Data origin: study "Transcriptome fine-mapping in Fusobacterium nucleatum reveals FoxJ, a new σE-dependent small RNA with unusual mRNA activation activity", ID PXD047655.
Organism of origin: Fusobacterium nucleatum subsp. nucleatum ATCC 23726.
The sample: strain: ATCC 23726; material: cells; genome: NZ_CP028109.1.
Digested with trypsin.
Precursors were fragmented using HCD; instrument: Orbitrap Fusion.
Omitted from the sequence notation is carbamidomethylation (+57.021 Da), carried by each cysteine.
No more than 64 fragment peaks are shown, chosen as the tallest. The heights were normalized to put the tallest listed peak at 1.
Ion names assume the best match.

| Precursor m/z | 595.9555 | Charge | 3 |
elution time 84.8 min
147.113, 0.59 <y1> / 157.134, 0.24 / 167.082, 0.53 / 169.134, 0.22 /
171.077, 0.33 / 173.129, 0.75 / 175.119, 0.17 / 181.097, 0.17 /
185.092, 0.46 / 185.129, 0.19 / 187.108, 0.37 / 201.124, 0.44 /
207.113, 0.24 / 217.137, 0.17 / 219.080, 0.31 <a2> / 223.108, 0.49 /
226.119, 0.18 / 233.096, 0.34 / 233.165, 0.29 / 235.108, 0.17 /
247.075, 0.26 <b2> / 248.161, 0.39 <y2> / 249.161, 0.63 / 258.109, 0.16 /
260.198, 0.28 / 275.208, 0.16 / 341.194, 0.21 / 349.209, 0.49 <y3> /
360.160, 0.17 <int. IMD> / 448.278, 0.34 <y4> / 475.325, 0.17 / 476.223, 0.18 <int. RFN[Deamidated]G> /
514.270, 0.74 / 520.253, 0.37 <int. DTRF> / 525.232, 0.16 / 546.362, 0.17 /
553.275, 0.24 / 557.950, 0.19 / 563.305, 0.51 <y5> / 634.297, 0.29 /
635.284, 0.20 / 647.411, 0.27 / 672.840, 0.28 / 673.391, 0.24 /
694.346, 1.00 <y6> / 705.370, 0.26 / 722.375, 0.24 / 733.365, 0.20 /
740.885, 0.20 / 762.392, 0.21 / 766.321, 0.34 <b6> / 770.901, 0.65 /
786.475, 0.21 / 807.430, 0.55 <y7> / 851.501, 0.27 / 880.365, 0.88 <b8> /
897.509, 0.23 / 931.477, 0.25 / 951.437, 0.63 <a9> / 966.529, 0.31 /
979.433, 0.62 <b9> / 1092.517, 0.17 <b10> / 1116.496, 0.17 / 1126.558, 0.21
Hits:
#1 MDTRFN[Deamidated]GGVIMDVTTK: 95%
PTMs: deamidation on N6
Formula: C75H124N20O26S2
Calculated monoisotopic mass: 1784.8437 Da
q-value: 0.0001
Source protein: Pyridoxal 5'-phosphate synthase subunit PdxS (pdxS, Q8RDP7)
Location: 1-16
Observed mass: 1784.845 Da